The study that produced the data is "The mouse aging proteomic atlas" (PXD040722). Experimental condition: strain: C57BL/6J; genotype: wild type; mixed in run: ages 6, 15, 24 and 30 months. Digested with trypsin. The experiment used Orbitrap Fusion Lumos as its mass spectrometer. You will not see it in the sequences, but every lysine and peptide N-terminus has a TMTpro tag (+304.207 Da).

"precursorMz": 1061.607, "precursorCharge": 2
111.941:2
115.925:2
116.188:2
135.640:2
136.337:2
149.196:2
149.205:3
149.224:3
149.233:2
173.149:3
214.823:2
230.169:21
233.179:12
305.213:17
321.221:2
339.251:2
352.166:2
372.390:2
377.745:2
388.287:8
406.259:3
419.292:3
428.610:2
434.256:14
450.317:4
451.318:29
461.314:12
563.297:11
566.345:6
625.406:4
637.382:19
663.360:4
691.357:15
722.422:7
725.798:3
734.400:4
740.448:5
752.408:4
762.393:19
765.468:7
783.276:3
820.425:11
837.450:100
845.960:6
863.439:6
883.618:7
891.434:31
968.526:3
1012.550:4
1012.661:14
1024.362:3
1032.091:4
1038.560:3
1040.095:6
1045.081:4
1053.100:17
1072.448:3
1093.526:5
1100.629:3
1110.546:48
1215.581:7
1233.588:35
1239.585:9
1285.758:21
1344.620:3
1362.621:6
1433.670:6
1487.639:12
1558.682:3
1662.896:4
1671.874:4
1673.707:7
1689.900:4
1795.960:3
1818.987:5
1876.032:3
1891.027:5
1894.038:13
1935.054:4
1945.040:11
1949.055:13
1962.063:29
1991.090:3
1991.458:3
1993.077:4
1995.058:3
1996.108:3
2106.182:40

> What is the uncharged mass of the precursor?
2121.199 Da, the result of (m/z minus 1.00728) times 2.

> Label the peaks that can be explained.
451.318 [y1], 883.618 [y2], 1012.661 [y3], 1285.758 [y6], 461.314 [b1], 722.422 [b3], 837.450 [b4], 1110.546 [b7], 1239.585 [b8], 1671.874 [b9], 820.425 [b4-NH3], 1093.526 [b7-NH3], 305.213 [cleaved tag]

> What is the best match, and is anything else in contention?
RFNDGTDEKK (99%)

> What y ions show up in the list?
y1, y2, y3 and y6.

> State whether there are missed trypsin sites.
Missed cleavages: 2; C-terminal to R1 and K9.

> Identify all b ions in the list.
b1, b3, b4, b7, b8 and b9.

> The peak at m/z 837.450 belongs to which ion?
What appears at m/z 837.450 is b4, namely the first 4 residues (RFND), charge 1+.